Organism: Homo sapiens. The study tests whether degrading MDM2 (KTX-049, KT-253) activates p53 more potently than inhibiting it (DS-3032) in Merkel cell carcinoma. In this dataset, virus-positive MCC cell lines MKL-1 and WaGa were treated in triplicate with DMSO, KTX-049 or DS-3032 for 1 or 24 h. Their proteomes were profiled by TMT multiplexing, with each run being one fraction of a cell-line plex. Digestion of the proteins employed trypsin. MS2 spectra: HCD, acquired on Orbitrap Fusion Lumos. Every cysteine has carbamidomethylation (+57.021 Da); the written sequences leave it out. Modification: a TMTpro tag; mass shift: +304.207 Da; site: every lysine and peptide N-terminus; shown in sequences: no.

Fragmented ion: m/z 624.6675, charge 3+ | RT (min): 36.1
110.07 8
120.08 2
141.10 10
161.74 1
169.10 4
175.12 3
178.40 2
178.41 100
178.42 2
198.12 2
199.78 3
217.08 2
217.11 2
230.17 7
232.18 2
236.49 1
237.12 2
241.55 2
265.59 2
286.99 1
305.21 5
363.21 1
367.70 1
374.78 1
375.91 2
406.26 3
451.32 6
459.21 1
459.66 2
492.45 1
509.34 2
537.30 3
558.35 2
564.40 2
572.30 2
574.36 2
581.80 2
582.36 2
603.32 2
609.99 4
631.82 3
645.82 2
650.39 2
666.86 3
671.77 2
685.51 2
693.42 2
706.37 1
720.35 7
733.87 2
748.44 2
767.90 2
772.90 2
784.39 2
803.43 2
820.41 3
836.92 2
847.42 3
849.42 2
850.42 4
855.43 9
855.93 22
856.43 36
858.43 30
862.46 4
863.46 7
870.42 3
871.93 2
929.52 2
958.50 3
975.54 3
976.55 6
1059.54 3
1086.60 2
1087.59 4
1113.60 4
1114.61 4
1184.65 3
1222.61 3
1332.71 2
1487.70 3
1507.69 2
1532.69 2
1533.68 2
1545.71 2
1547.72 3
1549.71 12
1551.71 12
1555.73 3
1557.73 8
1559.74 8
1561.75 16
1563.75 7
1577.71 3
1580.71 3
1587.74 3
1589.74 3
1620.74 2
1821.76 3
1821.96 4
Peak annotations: y1+ +K 451.32, y2+ +M 582.36, y5+ +PQE(na) 958.50, y6+ +T 1059.54, y7+ +Y 1222.61, y9++ +ML 733.87, b1+ +T 406.26, b2+ +M 537.30, b3+ +L 650.39, cleaved tag 305.21
Proposed sequence: TMLYTPQEMK + a sodium ion in place of a proton (+21.982 Da) (site open) [uncertain, 40%]
Observed mass: 1870.981 Da